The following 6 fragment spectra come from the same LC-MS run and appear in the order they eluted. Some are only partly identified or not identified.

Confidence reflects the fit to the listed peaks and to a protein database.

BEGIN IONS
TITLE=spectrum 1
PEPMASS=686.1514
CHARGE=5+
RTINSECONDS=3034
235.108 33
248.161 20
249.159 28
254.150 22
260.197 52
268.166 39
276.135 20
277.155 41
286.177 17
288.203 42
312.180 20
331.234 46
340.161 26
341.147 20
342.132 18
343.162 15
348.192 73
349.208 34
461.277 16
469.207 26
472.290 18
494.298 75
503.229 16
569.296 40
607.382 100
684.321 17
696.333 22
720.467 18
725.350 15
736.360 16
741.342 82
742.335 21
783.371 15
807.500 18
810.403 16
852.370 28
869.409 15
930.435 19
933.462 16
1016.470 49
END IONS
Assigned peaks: 607.382 is y5 | 494.298 is y4 | 348.192 is internal IYA | 260.197 is y2 | 331.234 is y3 | 254.150 is b3-H2O | 720.467 is y6 | 807.500 is y7 | 461.277 is y8++
Peptide: LSAEHGSLHK[Carboxymethyl]NAM[Oxidation]FVPHYNLNANSIIYALK [long shot]

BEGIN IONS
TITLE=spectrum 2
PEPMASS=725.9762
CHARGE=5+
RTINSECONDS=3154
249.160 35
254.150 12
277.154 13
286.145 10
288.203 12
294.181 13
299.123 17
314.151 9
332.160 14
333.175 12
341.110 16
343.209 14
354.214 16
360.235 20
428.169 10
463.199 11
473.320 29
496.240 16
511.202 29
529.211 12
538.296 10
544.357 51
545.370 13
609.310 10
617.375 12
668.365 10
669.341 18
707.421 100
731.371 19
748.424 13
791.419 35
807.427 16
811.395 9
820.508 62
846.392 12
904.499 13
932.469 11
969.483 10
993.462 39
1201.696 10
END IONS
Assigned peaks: 707.421 is y6 | 820.508 is y7 | 544.357 is y5 | 249.160 is internal IY-CO | 473.320 is y4 | 360.235 is y3 | 354.214 is y6++ | 343.209 is y3-NH3 | 277.154 is internal IY | 254.150 is b3-H2O
Peptide: LSAE[Methyl]HGSLHKNTM[Oxidation]FVPHYNLNANSIIYALKGR [long shot] or LSAEHGSLHK[Methyl]NTM[Oxidation]FVPHYNLNANSIIYALKGR [long shot]
Positional isomers that this scan does not fully resolve.

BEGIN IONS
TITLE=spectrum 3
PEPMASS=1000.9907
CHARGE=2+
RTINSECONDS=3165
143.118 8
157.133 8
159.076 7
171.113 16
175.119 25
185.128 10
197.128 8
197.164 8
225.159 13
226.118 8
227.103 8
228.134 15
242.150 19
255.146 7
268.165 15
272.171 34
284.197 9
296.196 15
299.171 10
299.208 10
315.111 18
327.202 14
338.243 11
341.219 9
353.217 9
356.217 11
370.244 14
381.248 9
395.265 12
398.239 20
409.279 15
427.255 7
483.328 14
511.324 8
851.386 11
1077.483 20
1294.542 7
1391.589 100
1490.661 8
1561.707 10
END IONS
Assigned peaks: 1391.589 is y11 | 272.171 is y2 | 175.119 is y1 | 1077.483 is y8 | 242.150 is internal GLA | 315.111 is internal PGC[Carbamidomethyl] | 171.113 is internal LG | 268.165 is internal AVP | 483.328 is a6 | 327.202 is b4 | 851.386 is y6 | 185.128 is internal LA | 1561.707 is y13 | 299.208 is a4 | 284.197 is internal LGL | 341.219 is internal GLAV | 381.248 is internal LAVP | 143.118 is internal LG-CO | 1490.661 is y12 | 157.133 is internal LA-CO | 227.103 is internal PE | 197.128 is internal VP | 511.324 is b6 | 255.146 is y2-NH3 | 1294.542 is y10
Peptide: GVLGLAVPGC[Carbamidomethyl]PETYEE[Carbamidomethyl]PR [long shot] or GVLGLAVPGC[Carbamidomethyl]PETYE[Carbamidomethyl]EPR [long shot]
Positional isomers that this scan does not fully resolve.

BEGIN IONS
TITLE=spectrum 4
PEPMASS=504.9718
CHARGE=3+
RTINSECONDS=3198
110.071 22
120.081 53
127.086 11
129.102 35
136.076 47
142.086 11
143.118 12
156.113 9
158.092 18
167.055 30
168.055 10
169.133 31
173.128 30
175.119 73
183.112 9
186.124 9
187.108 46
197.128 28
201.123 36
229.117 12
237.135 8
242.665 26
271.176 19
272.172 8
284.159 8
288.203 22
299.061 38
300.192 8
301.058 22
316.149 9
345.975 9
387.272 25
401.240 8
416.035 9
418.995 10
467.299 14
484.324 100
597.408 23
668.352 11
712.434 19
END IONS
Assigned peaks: 484.324 is y4 | 175.119 is y1 | 201.123 is b3++ | 169.133 is internal PV-CO | 197.128 is internal PV | 242.665 is y4++ | 387.272 is y3 | 597.408 is y5 | 288.203 is y2 | 271.176 is y2-NH3 | 712.434 is y6 | 158.092 is y1-NH3 | 467.299 is y4-NH3 | 229.117 is internal LD | 142.086 is b2-NH3++ | 316.149 is internal SLD | 300.192 is b2 | 401.240 is b3
Peptide: IK[Carboxymethyl]TVTSLDLPVLR [likely] or [Carboxymethyl]-IKTVTSLDLPVLR [long shot]
Positional isomers that this scan does not fully resolve.

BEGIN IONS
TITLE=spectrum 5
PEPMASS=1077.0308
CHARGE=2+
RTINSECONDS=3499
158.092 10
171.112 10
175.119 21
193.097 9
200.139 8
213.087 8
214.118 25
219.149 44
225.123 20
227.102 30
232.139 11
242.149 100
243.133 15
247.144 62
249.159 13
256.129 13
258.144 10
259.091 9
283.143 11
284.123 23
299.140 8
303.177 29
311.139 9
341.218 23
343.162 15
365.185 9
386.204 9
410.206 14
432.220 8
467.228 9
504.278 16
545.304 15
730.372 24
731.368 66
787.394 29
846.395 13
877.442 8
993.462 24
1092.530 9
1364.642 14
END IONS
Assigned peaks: 247.144 is b2 | 219.149 is a2 | 730.372 is y6 | 504.278 is y4 | 410.206 is b3 | 258.144 is y2-NH3 | 386.204 is y3-NH3 | 877.442 is y7
Peptide: VFYLGGNPE[Carbamidomethyl]IEFPETQQK [long shot] or VFYLGGNPEIE[Carbamidomethyl]FPETQQK [long shot]
Positional isomers that this scan does not fully resolve.

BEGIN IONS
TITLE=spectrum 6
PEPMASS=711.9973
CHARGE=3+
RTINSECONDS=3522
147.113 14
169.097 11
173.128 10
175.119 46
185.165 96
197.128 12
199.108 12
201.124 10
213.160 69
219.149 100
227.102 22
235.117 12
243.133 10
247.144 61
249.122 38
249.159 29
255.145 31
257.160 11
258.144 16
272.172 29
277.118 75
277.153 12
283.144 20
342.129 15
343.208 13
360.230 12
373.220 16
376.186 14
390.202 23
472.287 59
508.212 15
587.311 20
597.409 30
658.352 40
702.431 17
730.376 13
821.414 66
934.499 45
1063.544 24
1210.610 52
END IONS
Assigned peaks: 219.149 is a2 | 247.144 is b2 | 258.144 is y2-NH3 | 147.113 is y1 | 730.376 is y6 | 257.160 is y2-H2O
Peptide: VFYLGGNPEIEFPETQQK with a calcium ion in place of two protons (+37.947 Da) (unlocalised) [toss-up]

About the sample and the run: Cleavage enzyme: trypsin. Fragmentation mode: HCD.